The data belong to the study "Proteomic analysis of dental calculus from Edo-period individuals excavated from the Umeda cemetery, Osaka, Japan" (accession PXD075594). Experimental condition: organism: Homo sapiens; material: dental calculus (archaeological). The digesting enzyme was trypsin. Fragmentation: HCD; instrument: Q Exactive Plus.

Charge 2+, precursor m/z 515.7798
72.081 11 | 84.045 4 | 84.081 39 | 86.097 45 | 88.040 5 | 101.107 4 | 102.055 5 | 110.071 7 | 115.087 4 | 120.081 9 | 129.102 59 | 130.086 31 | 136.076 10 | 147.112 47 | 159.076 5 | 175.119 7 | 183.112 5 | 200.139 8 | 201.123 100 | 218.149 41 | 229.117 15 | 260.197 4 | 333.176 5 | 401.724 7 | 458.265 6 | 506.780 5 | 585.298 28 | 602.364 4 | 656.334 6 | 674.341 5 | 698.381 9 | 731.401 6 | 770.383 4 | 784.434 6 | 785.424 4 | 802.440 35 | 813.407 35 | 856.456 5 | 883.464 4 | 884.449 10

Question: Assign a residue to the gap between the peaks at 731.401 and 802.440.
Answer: Gap of 71.039 observed, consistent with residue mass 71.037 for alanine (A).

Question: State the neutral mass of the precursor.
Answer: 1029.545 Da, the result of (m/z minus 1.00728) times 2.

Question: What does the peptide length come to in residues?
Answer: Length: 9 residues.

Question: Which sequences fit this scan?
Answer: DIAERLN[Deamidated]AK (confident, 99%)

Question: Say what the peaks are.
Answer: 84.045: imm(E-H2O); 84.081: imm(K-NH3); 86.097: imm(L/I); 88.040: a1; 101.107: imm(K); 102.055: imm(E); 129.102: y1-H2O; 130.086: y1-NH3; 147.112: y1; 200.139: y2-H2O; 201.123: a2; 218.149: y2; 229.117: b2; 333.176: y3; 401.724: y7^2; 458.265: y8^2; 585.298: b5; 602.364: y5; 698.381: b6; 731.401: y6; 784.434: y7-H2O; 802.440: y7; 813.407: b7; 856.456: a8; 884.449: b8